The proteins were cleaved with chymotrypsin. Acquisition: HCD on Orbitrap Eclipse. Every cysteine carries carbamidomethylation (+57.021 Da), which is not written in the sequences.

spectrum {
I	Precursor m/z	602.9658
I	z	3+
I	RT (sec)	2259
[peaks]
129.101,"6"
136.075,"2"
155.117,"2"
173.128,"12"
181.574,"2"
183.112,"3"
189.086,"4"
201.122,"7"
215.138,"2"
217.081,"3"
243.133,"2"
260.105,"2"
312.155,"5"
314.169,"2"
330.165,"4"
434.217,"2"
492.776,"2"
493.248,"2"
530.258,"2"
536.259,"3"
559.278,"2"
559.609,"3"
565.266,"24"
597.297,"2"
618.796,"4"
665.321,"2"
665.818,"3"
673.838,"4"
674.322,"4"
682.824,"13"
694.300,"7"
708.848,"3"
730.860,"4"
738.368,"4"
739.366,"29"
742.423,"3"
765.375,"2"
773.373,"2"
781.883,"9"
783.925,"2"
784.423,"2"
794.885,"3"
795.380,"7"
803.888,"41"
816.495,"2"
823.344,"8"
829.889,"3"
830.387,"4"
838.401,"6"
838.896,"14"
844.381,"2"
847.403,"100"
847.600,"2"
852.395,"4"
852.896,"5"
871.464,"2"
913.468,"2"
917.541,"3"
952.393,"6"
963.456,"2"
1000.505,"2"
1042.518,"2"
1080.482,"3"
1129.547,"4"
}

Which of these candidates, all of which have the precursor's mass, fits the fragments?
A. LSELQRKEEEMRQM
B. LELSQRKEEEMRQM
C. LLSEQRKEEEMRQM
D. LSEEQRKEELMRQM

It is A, LSELQRKEEEMRQM. Matching b and y ions: 13 for A, 11 for B, 10 for C and 10 for D.

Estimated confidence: almost certain, 99%
Explained peaks: 434.217 y3 | 694.300 y5 | 823.344 y6 | 952.393 y7 | 1080.482 y8 | 618.796 y9++ | 682.824 y10++ | 739.366 y11++ | 493.248 y11+++ | 803.888 y12++ | 536.259 y12+++ | 847.403 y13++ | 201.122 b2 | 330.165 b3 | 492.776 b8++ | 260.105 y2-H2O | 794.885 y12-H2O++ | 795.380 y12-NH3++ | 838.401 y13-H2O++ | 838.896 y13-NH3++ | 183.112 b2-H2O | 312.155 b3-H2O | 173.128 a2 | 189.086 int SE-CO | 215.138 int EL-CO | 217.081 int SE | 243.133 int EL